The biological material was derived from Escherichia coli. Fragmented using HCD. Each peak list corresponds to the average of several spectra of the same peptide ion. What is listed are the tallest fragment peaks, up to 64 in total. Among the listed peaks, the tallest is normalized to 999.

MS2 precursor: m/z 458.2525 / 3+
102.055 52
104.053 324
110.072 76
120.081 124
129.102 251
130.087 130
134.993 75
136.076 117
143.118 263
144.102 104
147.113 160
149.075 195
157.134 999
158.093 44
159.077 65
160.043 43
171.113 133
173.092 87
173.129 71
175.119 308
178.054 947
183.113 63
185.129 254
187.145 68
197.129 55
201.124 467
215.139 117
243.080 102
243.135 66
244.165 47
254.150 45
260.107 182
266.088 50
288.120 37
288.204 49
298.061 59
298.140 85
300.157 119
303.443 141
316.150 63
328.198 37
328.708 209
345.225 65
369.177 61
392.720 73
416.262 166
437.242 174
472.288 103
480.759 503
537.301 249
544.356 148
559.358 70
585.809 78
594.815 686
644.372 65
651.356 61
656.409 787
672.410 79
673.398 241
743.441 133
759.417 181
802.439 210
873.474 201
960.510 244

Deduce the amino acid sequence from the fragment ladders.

The uncharged mass of the precursor at m/z 458.2525 (3+) is 1371.736 Da.

Beginning at water plus a proton (19.018), read the y ions from the C-terminus:
y1 175.119: +156.101 = R
y3 345.225: +170.106 = a gap, perhaps A + V, or G + L/I
y4 416.262: +71.037 = A
y5 544.356: +128.094 = K
y6 673.398: +129.042 = E
y7 802.439: +129.041 = E
y8 873.474: +71.035 = A
y9 960.510: +87.036 = S
Gap between the last y ion and the whole peptide (MH+): 412.23 = residues left unassigned

b series, N-terminal residue first, counted from a proton (1.007):
b2 185.129: +184.122 = a gap, perhaps A + L/I
b3 300.157: +115.028 = D

b 300.157 plus y 960.510 differs from the neutral mass plus two protons by 113.08 = L/I

From these steps alone: <184.122>DLSAEEKA<170.106>R. L = Leu or Ile.

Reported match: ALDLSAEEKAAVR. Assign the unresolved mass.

- AL: calculated 184.121, observed 184.122
- AV: calculated 170.106, observed 170.106
Total: 1371.736 Da calculated, 1371.736 Da from the precursor.

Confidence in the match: confident
Marked peaks:
102.055 → immonium E
143.118 → int. AV-CO
157.134 → a2
158.093 → y1-NH3
159.077 → int. SA
171.113 → int. AV
173.129 → int. LS-CO
175.119 → y1
183.113 → int. LS-H2O
185.129 → b2
201.124 → int. LS
288.120 → int. SAE
298.140 → int. DLS-H2O
300.157 → b3
316.150 → int. DLS
328.198 → y3-NH3
345.225 → y3
392.720 → y7-H2O^2
416.262 → y4
437.242 → y8^2
480.759 → y9^2
537.301 → y10^2
544.356 → y5
585.809 → y11-H2O^2
594.815 → y11^2
651.356 → y12^2
673.398 → y6
802.439 → y7
873.474 → y8
960.510 → y9